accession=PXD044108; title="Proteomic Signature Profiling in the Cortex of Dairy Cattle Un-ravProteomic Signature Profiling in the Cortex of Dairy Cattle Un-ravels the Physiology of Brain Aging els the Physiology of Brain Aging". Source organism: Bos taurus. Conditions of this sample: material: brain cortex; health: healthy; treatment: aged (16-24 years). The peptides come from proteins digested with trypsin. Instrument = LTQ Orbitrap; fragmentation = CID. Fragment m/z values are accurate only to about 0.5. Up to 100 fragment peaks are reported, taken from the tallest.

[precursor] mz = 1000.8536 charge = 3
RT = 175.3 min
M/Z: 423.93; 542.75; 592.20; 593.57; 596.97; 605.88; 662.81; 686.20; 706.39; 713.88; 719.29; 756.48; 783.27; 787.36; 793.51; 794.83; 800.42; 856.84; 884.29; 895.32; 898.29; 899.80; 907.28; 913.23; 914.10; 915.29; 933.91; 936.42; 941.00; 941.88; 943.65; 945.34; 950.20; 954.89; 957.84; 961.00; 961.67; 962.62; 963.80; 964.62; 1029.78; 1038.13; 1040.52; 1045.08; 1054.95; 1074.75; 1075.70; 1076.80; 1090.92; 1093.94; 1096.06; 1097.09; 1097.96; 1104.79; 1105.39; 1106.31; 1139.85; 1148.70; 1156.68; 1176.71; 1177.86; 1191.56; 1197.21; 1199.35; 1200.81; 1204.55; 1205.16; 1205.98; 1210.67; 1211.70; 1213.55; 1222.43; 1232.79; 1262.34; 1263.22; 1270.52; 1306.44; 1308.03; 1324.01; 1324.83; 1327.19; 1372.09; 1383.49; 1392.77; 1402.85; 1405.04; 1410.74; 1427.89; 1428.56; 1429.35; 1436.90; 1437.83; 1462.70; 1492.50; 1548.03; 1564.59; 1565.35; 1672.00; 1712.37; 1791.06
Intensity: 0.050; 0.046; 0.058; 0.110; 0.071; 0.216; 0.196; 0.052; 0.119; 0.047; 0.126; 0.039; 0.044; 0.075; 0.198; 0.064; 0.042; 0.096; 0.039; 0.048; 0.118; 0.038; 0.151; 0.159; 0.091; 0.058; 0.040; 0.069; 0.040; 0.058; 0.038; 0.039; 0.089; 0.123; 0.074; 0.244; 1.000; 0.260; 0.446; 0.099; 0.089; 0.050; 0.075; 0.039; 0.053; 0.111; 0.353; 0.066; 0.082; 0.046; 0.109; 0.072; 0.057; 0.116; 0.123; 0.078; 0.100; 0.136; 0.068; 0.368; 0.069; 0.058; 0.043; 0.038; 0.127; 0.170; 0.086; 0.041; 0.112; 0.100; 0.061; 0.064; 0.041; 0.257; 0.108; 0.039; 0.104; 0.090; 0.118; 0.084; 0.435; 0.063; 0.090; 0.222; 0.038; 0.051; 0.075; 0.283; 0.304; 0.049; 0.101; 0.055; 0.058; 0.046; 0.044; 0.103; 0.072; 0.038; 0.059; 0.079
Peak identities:
  593.57 y5
  605.88 b12 2+
  662.81 b13 2+
  706.39 y6
  719.29 b14 2+
  783.27 y14 2+
  793.51 y7
  856.84 b16 2+
  913.23 b17 2+
  954.89 b18-H2O 2+
  961.67 y9
  962.62 y9 isotope
  963.80 b18 2+
  1075.70 y10
  1076.80 y10 isotope
  1096.06 b21-H2O 2+ or b21-NH3 2+
  1104.79 b21 2+
  1176.71 y11
  1177.86 y11 isotope
  1210.67 b12
  1211.70 b12 isotope
  1262.34 b24 2+
  1324.01 b13
  1324.83 b13 isotope
  1383.49 b26-H2O 2+
  1427.89 b27 2+
  1436.90 b14
  1437.83 b14 isotope
  1564.59 y14
  1791.06 y16
Hits:
1) LGRPTLSSEVGIIIC(cam)DITNPASLDEMAK: 99%
PTMs: carbamidomethylation on C15
Formula: C128H218N34O44S2
Precursor mass error: +2.7 ppm
Intensity explained: 49%
Species: Bos taurus
Stretches of unproven order: L1-I12, C15-D16, P20-A21, E25-A27